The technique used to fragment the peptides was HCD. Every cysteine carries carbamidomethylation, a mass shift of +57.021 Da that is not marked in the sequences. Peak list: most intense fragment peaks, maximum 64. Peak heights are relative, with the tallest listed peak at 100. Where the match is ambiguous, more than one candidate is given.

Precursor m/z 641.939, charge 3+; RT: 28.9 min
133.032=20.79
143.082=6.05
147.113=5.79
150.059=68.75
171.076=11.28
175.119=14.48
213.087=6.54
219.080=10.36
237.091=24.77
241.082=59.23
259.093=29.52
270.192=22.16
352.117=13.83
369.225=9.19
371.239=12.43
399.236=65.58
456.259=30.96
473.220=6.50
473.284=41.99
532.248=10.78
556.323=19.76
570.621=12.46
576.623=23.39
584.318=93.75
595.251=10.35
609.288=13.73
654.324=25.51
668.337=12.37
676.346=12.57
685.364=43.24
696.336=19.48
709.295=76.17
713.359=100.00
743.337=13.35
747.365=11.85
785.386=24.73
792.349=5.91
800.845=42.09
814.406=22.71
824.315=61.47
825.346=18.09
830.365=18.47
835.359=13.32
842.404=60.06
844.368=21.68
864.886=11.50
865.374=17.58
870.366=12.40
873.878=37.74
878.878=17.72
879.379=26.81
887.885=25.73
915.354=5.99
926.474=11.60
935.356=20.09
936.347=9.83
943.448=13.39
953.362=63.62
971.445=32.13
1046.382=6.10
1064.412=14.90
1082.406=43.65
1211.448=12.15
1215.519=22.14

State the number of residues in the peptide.
The peptide has 16 residues.

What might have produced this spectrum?
RLEGQEEEEDNRDSSM (firm)

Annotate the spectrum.
713.359 b6
584.318 b5
709.295 y6
150.059 y1
399.236 b3
953.362 y8
824.315 y7
842.404 b7
241.082 internal EE-H2O
1082.406 y9
685.364 a6
800.845 b13^2+
971.445 b8
456.259 b4
259.093 internal EE
879.379 b15-NH3^2+
887.885 b15^2+
237.091 y2
814.406 a7
270.192 b2
1215.519 b10
844.368 b14^2+
935.356 y8-H2O
556.323 a5
696.336 b6-NH3
878.878 b15-H2O^2+
1064.412 y9-H2O
943.448 a8
743.337 b12^2+
835.359 b14-H2O^2+
371.239 a3
1211.448 y10
219.080 y2-H2O
595.251 y5
936.347 y8-NH3

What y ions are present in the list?
y1, y2, y5, y6, y7, y8, y9 and y10.